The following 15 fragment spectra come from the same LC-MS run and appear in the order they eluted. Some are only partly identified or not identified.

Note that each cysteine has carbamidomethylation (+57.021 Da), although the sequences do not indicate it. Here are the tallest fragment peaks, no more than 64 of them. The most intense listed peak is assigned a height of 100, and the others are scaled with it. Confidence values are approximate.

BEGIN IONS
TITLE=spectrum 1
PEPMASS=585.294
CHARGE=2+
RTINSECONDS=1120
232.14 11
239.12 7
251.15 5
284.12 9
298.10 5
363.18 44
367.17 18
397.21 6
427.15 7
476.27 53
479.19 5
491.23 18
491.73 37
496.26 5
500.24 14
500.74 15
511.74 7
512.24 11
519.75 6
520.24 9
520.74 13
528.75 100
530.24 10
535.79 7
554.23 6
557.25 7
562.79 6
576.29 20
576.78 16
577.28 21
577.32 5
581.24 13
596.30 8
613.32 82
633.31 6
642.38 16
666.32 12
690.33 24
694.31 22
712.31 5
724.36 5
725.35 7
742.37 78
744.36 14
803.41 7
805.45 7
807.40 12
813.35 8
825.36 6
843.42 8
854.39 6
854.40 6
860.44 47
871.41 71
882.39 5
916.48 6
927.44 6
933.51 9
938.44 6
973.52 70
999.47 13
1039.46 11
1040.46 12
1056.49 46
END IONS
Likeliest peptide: IGQEEHLMGR
Posterior probability: 0.99
Mods: none
Formula: C48H80N16O16S
Calculated monoisotopic mass: 1168.5659 Da
Interpreted peaks: 232.14 [y2 +GR] | 363.18 [y3 +M] | 476.27 [y4 +L] | 613.32 [y5 +H] | 742.37 [y6 +E] | 871.41 [y7 +E] | 999.47 [y8 +Q] | 500.24 [y8++] | 1056.49 [y9 +G] | 528.75 [y9++] | 557.25 [b5] | 694.31 [b6 +H] | 807.40 [b7 +L] | 938.44 [b8 +M] | 596.30 [y5-NH3] | 724.36 [y6-H2O] | 725.35 [y6-NH3] | 854.39 [y7-NH3] | 491.23 [y8-H2O++] | 491.73 [y8-NH3++] | 1039.46 [y9-NH3] | 519.75 [y9-H2O++] | 520.24 [y9-NH3++] | 666.32 [a6] | 251.15 [int(HL)] | 500.74 [y8++ isotope] | 1040.46 [y9-NH3 isotope]

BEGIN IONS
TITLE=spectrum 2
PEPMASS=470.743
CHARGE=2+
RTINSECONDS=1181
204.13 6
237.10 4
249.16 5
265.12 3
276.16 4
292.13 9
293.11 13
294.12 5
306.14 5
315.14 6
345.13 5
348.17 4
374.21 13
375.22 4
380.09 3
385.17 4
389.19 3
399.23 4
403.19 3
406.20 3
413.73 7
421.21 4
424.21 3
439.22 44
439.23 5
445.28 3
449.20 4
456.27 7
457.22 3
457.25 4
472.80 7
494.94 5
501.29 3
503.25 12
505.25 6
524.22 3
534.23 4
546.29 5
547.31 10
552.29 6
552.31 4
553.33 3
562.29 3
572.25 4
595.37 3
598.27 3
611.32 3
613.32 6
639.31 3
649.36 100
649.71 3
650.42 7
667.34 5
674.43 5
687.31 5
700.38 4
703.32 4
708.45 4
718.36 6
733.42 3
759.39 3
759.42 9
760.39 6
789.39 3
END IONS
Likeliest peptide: YQPLYEK
Posterior probability: 0.65
Interpreted peaks: 276.16 [y2 +EK] | 439.22 [y3 +Y] | 552.31 [y4 +L] | 649.36 [y5 +P] | 292.13 [b2 +YQ] | 389.19 [b3 +P] | 421.21 [y3-H2O] | 759.39 [y6-H2O] | 760.39 [y6-NH3] | 374.21 [int(PLY)] | 503.25 [int(PLYE)]

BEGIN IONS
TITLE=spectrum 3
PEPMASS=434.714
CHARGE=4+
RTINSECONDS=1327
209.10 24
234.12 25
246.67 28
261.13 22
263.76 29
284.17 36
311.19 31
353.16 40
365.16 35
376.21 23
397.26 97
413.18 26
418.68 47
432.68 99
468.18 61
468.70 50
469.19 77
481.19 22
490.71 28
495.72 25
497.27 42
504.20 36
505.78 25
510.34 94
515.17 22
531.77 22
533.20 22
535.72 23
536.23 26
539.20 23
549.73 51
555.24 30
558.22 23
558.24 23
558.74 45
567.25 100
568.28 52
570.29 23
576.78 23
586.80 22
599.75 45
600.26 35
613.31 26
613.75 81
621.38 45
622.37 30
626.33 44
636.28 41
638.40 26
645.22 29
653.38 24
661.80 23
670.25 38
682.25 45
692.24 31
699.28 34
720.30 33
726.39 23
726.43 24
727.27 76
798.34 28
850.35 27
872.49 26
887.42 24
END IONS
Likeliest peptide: HQSDVCHAYQILHK
Posterior probability: 0.99
Mods: only the fixed ones
Formula: C75H114N24O22S
Calculated monoisotopic mass: 1734.8260 Da
Interpreted peaks: 284.17 [y2 +HK] | 397.26 [y3 +L] | 510.34 [y4 +I] | 638.40 [y5 +Q] | 872.49 [y7 +AY] | 353.16 [b3 +HQS] | 468.18 [b4 +D] | 567.25 [b5 +V] | 727.27 [b6 +C] | 432.68 [b7++ +H] | 549.73 [b9++ +AY] | 613.75 [b10++ +Q] | 621.38 [y5-NH3] | 311.19 [y5-NH3++] | 576.78 [y9-NH3++] | 699.28 [a6]

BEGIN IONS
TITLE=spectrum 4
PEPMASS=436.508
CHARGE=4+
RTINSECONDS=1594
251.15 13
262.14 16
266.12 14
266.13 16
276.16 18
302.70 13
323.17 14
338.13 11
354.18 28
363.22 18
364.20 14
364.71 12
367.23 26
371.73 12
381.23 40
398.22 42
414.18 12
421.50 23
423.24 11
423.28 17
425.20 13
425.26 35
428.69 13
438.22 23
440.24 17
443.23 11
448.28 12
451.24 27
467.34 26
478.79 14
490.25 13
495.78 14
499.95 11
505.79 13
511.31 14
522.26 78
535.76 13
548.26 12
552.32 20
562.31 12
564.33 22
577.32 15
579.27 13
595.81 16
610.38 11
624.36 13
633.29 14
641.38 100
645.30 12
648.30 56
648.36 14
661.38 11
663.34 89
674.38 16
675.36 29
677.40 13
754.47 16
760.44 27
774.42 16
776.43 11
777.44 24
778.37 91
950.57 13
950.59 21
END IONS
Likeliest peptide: TQIGAHGKPVIFLHPK
Posterior probability: 0.90
Mods: none
Formula: C82H131N23O19
Calculated monoisotopic mass: 1741.9992 Da
Interpreted peaks: 381.23 [y3 +HPK] | 641.38 [y5 +FL] | 754.47 [y6 +I] | 950.59 [y8 +PV] | 364.20 [y3-NH3] | 624.36 [y5-NH3]

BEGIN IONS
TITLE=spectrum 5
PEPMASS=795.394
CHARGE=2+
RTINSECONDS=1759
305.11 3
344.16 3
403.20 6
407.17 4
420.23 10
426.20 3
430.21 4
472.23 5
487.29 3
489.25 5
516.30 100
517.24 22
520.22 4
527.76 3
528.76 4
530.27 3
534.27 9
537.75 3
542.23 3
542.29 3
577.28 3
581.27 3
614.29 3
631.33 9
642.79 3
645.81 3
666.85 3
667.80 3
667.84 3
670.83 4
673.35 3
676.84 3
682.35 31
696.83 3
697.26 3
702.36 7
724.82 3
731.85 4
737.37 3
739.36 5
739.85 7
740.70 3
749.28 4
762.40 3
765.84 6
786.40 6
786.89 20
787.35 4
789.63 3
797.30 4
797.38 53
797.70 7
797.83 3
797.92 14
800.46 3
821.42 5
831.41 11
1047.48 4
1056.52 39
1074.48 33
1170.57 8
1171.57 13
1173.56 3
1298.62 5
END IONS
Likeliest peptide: KYQNPQEADPLMR
Posterior probability: 0.99
Mods: none
Formula: C68H108N20O22S
Calculated monoisotopic mass: 1588.7668 Da
Interpreted peaks: 516.30 [y4] | 702.36 [y6 +AD] | 831.41 [y7 +E] | 1056.52 [y9 +PQ] | 528.76 [y9++] | 1170.57 [y10 +N] | 1298.62 [y11 +Q] | 420.23 [b3 +KYQ] | 534.27 [b4 +N] | 631.33 [b5 +P] | 1074.48 [b9] | 537.75 [b9++] | 403.20 [b3-NH3] | 517.24 [b4-NH3] | 614.29 [b5-NH3] | 577.28 [b10-H2O++] | 786.89 [p-NH3++] | 426.20 [int(PQEA)]

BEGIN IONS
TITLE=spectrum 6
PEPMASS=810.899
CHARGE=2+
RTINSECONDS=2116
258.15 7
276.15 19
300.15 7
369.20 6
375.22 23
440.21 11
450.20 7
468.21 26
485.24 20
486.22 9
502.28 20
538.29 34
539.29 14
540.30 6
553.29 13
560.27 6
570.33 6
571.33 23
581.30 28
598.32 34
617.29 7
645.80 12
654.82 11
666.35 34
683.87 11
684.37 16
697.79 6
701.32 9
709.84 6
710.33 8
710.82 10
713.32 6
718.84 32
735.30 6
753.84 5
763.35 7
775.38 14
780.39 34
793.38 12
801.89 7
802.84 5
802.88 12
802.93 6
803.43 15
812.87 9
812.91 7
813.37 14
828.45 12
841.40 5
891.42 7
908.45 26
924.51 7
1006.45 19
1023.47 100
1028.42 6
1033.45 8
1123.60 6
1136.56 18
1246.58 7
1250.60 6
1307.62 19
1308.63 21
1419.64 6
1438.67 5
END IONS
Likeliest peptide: ALEGNIDQNQYVEK
Posterior probability: 0.99
Mods: none
Formula: C69H109N19O26
Calculated monoisotopic mass: 1619.7791 Da
Interpreted peaks: 276.15 [y2 +EK] | 375.22 [y3 +V] | 538.29 [y4 +Y] | 666.35 [y5 +Q] | 780.39 [y6 +N] | 908.45 [y7 +Q] | 1023.47 [y8 +D] | 1136.56 [y9 +I] | 1250.60 [y10 +N] | 1307.62 [y11 +G] | 718.84 [y12++ +E] | 775.38 [y13++ +L] | 485.24 [b5] | 598.32 [b6 +I] | 841.40 [b8 +DQ] | 1246.58 [b11 +NQY] | 258.15 [y2-H2O] | 763.35 [y6-NH3] | 891.42 [y7-NH3] | 1006.45 [y8-NH3] | 560.27 [y9-NH3++] | 617.29 [y10-NH3++] | 645.80 [y11-NH3++] | 1419.64 [y12-NH3] | 709.84 [y12-H2O++] | 710.33 [y12-NH3++] | 468.21 [b5-NH3] | 581.30 [b6-NH3] | 570.33 [a6] | 801.89 [p-H2O++] | 300.15 [int(LEG)] | 710.82 [y12-NH3++ isotope] | 1308.63 [y11 isotope]

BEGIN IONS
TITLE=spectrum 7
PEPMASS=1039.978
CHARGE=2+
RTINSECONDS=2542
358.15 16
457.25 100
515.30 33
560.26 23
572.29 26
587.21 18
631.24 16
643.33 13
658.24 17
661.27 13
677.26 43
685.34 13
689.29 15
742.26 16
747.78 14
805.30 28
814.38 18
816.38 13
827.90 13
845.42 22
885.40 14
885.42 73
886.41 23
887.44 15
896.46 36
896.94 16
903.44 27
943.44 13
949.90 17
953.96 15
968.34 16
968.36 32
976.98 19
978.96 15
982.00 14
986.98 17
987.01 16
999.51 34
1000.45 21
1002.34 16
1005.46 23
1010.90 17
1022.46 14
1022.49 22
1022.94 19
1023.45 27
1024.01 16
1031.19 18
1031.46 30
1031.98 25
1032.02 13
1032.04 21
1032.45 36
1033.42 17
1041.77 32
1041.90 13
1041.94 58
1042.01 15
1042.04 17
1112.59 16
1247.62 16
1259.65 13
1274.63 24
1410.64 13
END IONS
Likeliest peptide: GHYSCAEYLLANGADPNAR
Posterior probability: 0.90
Mods: only the fixed ones
Formula: C88H131N27O30S
Calculated monoisotopic mass: 2077.9276 Da
Interpreted peaks: 457.25 [y4] | 572.29 [y5 +D] | 643.33 [y6 +A] | 814.38 [y8 +NG] | 885.42 [y9 +A] | 1274.63 [y12 +YLL] | 358.15 [b3 +GHY] | 805.30 [b7] | 968.36 [b8 +Y] | 587.21 [b5-H2O] | 658.24 [b6-H2O] | 1031.46 [p-NH3++]

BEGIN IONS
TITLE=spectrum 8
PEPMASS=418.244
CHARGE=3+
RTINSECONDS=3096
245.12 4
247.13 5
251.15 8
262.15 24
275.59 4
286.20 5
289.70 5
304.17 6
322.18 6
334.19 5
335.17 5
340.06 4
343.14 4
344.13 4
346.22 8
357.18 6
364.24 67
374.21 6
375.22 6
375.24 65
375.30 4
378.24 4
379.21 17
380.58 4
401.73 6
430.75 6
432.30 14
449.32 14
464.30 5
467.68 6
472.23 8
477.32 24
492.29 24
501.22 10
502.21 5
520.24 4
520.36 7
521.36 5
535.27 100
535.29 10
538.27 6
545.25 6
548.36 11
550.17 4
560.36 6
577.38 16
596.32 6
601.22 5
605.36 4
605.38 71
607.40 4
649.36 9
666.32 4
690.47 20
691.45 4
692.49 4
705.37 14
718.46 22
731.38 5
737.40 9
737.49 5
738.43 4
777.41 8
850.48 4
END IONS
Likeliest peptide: LIHLAGLCLSR
Posterior probability: 0.99
Mods: only the fixed ones
Formula: C55H97N17O14S
Calculated monoisotopic mass: 1251.7122 Da
Interpreted peaks: 262.15 [y2 +SR] | 375.24 [y3 +L] | 535.27 [y4 +C] | 705.37 [y6 +GL] | 364.24 [b3 +LIH] | 477.32 [b4 +L] | 548.36 [b5 +A] | 605.38 [b6 +G] | 718.46 [b7 +L] | 245.12 [y2-NH3] | 346.22 [b3-H2O] | 430.75 [b8-H2O++] | 520.36 [a5] | 577.38 [a6] | 690.47 [a7] | 251.15 [int(IH)] | 379.21 [int(HLAG)]

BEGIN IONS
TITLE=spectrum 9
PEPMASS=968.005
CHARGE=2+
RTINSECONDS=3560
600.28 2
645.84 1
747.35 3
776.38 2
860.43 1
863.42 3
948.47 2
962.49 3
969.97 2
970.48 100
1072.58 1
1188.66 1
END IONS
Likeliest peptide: LGEYHFLLVSPTSQSTR
Posterior probability: 0.90
Mods: none
Formula: C87H135N23O27
Calculated monoisotopic mass: 1933.9898 Da
Interpreted peaks: 776.38 [y7] | 863.42 [y8 +S] | 962.49 [y9 +V] | 1188.66 [y11 +LL] | 600.28 [b5] | 747.35 [b6 +F] | 860.43 [b7 +L] | 1072.58 [b9 +LV]

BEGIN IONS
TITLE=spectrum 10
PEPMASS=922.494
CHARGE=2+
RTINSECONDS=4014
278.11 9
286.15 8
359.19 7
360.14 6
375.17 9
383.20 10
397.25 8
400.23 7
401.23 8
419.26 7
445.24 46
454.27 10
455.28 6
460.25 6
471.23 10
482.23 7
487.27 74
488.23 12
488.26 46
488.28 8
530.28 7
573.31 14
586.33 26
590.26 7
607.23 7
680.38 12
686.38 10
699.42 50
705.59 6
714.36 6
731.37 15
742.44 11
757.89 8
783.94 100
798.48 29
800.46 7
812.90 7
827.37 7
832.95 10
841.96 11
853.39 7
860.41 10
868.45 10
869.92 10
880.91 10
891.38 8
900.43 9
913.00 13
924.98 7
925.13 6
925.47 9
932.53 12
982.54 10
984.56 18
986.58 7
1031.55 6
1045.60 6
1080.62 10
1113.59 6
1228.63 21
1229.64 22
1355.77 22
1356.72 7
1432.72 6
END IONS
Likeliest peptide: YNPLKDEWVLVSPQR
Posterior probability: 0.99
Mods: none
Formula: C85H130N22O24
Calculated monoisotopic mass: 1842.9628 Da
Interpreted peaks: 400.23 [y3 +PQR] | 487.27 [y4 +S] | 586.33 [y5 +V] | 699.42 [y6 +L] | 798.48 [y7 +V] | 984.56 [y8 +W] | 1113.59 [y9 +E] | 1228.63 [y10 +D] | 1356.72 [y11 +K] | 783.94 [y13++ +PL] | 278.11 [b2 +YN] | 375.17 [b3 +P] | 731.37 [b6 +LKD] | 860.41 [b7 +E] | 286.15 [y2-NH3] | 383.20 [y3-NH3] | 471.23 [b4-NH3] | 714.36 [b6-NH3] | 397.25 [int(LVSP)] | 454.27 [int(PLKD)] | 1229.64 [y10 isotope]

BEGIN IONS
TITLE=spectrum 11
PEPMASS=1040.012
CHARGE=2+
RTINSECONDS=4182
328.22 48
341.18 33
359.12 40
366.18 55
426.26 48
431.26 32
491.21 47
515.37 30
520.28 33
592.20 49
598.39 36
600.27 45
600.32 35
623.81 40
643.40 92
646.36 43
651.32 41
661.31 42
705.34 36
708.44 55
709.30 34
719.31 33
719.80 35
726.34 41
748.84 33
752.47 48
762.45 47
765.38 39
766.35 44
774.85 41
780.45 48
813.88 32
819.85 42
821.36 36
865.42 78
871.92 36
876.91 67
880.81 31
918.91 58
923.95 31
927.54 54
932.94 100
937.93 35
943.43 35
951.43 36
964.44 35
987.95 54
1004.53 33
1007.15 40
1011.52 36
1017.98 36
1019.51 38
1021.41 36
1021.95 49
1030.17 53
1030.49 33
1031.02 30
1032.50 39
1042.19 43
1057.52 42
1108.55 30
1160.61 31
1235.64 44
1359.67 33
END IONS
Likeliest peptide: TLLLTTHFMEESDALSDR
Posterior probability: 0.90
Mods: none
Formula: C89H143N23O32S
Calculated monoisotopic mass: 2077.9990 Da
Interpreted peaks: 819.85 [y14++] | 932.94 [y16++ +LL] | 328.22 [b3 +TLL] | 643.40 [b6 +LTT] | 780.45 [b7 +H] | 927.54 [b8 +F] | 923.95 [y16-H2O++] | 762.45 [b7-H2O] | 752.47 [a7] | 1031.02 [p-H2O++]

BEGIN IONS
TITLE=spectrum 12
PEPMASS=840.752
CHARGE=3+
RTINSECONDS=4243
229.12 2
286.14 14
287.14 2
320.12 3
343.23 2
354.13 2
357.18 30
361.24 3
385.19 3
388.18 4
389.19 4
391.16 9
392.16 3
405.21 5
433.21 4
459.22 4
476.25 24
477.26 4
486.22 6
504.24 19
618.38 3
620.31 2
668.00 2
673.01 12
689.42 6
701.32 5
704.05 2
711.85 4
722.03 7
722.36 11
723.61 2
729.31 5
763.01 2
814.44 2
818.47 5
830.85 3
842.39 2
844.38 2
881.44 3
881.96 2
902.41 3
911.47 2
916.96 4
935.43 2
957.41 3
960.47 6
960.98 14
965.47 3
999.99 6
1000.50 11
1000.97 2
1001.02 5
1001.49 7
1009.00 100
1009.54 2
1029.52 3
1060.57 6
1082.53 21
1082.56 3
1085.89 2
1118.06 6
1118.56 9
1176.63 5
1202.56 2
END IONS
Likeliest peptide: GDIAFPSATENEIDIEEAKELTK
Posterior probability: 0.99
Mods: none
Formula: C109H174N26O42
Calculated monoisotopic mass: 2519.2279 Da
Interpreted peaks: 361.24 [y3 +LTK] | 618.38 [y5 +KE] | 689.42 [y6 +A] | 818.47 [y7 +E] | 1060.57 [y9 +IE] | 881.44 [y15++] | 916.96 [y16++ +A] | 960.47 [y17++ +S] | 1009.00 [y18++ +P] | 1082.53 [y19++ +F] | 1118.06 [y20++ +A] | 286.14 [b3 +GDI] | 357.18 [b4 +A] | 504.24 [b5 +F] | 343.23 [y3-H2O] | 999.99 [y18-H2O++] | 1000.50 [y18-NH3++] | 842.39 [b9-H2O] | 476.25 [a5] | 229.12 [int(DI)] | 486.22 [int(ENEI)] | 960.98 [y17++ isotope] | 1118.56 [y20++ isotope]

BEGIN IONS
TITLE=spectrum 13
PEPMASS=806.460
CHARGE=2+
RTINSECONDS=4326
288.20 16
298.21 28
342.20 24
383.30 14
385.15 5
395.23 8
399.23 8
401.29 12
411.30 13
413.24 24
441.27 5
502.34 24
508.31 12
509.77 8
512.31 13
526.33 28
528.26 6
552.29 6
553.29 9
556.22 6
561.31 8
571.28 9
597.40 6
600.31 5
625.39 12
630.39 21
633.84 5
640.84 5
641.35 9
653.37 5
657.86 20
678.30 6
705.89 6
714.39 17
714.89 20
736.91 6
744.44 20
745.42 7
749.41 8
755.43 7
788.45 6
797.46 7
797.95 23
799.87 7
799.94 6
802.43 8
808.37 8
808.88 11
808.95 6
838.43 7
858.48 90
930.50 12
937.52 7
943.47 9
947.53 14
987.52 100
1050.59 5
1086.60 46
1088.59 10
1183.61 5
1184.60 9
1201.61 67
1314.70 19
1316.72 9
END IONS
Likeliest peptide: LALLDVENNQTLIR
Posterior probability: 0.99
Mods: none
Formula: C70H122N20O23
Calculated monoisotopic mass: 1610.8992 Da
Interpreted peaks: 288.20 [y2 +IR] | 401.29 [y3 +L] | 502.34 [y4 +T] | 630.39 [y5 +Q] | 744.44 [y6 +N] | 858.48 [y7 +N] | 987.52 [y8 +E] | 1086.60 [y9 +V] | 1201.61 [y10 +D] | 1314.70 [y11 +L] | 657.86 [y11++] | 714.39 [y12++ +L] | 298.21 [b3 +LAL] | 411.30 [b4 +L] | 526.33 [b5 +D] | 625.39 [b6 +V] | 1183.61 [y10-H2O] | 1184.60 [y10-NH3] | 705.89 [y12-NH3++] | 508.31 [b5-H2O] | 383.30 [a4] | 597.40 [a6] | 797.46 [p-H2O++] | 797.95 [p-NH3++] | 342.20 [int(LLD)] | 413.24 [int(ALLD)] | 441.27 [int(LLDV)] | 714.89 [y12++ isotope]

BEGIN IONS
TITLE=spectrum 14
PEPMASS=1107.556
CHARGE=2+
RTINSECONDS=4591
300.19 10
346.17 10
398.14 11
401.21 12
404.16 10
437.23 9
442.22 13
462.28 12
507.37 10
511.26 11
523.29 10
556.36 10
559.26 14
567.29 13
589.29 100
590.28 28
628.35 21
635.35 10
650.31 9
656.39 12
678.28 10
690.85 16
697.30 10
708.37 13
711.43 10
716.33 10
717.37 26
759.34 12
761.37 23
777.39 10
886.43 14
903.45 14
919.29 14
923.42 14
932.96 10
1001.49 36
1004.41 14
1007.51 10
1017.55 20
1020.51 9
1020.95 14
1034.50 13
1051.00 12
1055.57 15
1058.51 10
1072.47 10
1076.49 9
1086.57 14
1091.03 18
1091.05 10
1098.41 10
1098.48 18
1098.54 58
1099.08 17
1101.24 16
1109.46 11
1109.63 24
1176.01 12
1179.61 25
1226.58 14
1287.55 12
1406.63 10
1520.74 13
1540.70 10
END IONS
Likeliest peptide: LVSGSDDFTLYLWKPETDK
Posterior probability: 0.90
Mods: none
Formula: C102H152N22O33
Calculated monoisotopic mass: 2213.0892 Da
Interpreted peaks: 589.29 [y5] | 717.37 [y6 +K] | 903.45 [y7 +W] | 1179.61 [y9 +YL] | 1001.49 [y17++] | 1051.00 [y18++ +V] | 300.19 [b3 +LVS] | 1034.50 [b18++] | 886.43 [y7-NH3] | 1098.54 [p-H2O++]

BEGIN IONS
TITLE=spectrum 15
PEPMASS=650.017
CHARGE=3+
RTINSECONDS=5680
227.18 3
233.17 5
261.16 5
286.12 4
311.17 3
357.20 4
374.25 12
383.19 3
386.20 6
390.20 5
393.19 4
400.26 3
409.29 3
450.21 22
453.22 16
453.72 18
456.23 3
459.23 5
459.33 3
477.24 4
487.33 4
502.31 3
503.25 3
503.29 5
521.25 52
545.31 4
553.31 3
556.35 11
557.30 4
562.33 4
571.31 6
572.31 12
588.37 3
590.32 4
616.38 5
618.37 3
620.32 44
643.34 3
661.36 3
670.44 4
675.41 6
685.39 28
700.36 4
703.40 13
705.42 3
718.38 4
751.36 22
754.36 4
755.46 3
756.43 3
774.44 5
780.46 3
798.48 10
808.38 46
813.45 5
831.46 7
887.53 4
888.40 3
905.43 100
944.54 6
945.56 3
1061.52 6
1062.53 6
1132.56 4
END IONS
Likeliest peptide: IIFLESIAGVPGMVAGMSR
Posterior probability: 0.99
Mods: none
Formula: C87H146N22O24S2
Calculated monoisotopic mass: 1947.0322 Da
Interpreted peaks: 393.19 [y3 +MSR] | 450.21 [y4 +G] | 521.25 [y5 +A] | 620.32 [y6 +V] | 751.36 [y7 +M] | 808.38 [y8 +G] | 905.43 [y9 +P] | 453.22 [y9++] | 1061.52 [y11 +GV] | 1132.56 [y12 +A] | 227.18 [b2 +II] | 374.25 [b3 +F] | 487.33 [b4 +L] | 616.38 [b5 +E] | 703.40 [b6 +S] | 887.53 [b8 +IA] | 944.54 [b9 +G] | 888.40 [y9-NH3] | 685.39 [b6-H2O] | 798.48 [b7-H2O] | 459.33 [a4] | 588.37 [a5] | 675.41 [a6] | 233.17 [int(IF-CO)] | 261.16 [int(IF)] | 286.12 [int(PGM)] | 311.17 [int(GVPG)] | 390.20 [int(FLE)] | 456.23 [int(PGMVA)] | 503.29 [int(IFLE)] | 453.72 [y9++ isotope] | 1062.53 [y11 isotope]

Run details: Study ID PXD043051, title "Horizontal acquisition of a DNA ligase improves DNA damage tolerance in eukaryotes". The specimen is from Adineta vaga. The sample: material: whole animal soluble protein extract. Peptides were generated by digestion with trypsin. Measurements were performed with timsTOF Pro as the instrument.